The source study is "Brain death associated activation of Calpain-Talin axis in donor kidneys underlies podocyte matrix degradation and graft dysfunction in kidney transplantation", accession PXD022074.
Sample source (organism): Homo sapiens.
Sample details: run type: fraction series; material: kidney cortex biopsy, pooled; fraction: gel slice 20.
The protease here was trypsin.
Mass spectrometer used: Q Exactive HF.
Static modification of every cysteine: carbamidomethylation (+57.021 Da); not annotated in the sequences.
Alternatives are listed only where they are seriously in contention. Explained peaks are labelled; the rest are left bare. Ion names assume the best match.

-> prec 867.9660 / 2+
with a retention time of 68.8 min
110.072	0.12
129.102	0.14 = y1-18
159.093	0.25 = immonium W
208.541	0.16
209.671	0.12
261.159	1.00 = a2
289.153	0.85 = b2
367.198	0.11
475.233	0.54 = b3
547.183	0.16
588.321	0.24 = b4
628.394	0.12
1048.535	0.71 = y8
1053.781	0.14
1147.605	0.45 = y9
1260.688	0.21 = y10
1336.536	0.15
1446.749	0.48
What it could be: {"(+26.02)-YVWLVYEQDRPLK": "unlikely, 35%"}